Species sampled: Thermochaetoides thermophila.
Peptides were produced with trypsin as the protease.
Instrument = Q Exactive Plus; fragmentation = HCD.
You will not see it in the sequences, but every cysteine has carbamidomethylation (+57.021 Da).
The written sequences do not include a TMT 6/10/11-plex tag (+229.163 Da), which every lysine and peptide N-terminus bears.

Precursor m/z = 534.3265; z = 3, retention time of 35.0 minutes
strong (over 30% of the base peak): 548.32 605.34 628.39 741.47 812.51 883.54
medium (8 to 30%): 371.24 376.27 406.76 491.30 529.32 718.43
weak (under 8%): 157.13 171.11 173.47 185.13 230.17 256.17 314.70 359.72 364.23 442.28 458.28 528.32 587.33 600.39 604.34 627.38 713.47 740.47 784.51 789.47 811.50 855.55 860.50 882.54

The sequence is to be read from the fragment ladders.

Precursor record: m/z 534.3265 | charge 3+ | neutral mass 1599.958 Da.

y ladder, read from the C-terminal end, beginning with water plus a proton (19.018):
y1 376.27: +357.25 = K(+229.16)
y2 491.30: +115.03 = D
y3 548.32: +57.02 = G
y4 605.34: +57.02 = G
y5 718.43: +113.09 = L/I
y6 789.47: +71.04 = A
y7 860.50: +71.03 = A
Spacing between the final y ion and MH+: 740.46 = an open gap

b ladder from the N-terminus, baseline proton = 1.007:
b2 458.28: +457.27 = a gap that fits D + L/I, or E + V, or M + P, after taking off the terminal +229.16 (order open)
b3 529.32: +71.04 = A
b4 628.39: +99.07 = V
b5 741.47: +113.08 = L/I
b6 812.51: +71.04 = A
b7 883.54: +71.03 = A

Partial sequence: [457.27]AVLAALGGDK. Leu and Ile weigh the same, so both are written L.

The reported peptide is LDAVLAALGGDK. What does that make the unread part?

457.27 = (tmt)-LD (calculated 457.274)
The whole peptide comes to 1599.960 Da, against 1599.958 measured.

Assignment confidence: high, 99%
Assigned peaks:
376.27  y1
491.30  y2
548.32  y3
605.34  y4
718.43  y5
359.72  y5^2+
789.47  y6
860.50  y7
458.28  b2
529.32  b3
628.39  b4
741.47  b5
812.51  b6
883.54  b7
587.33  y4-18
600.39  a4
713.47  a5
784.51  a6
855.55  a7
528.32  precursor-18^3+
157.13  internal LA-28
171.11  internal AV
185.13  internal LA
256.17  internal LAA
230.17  tag ion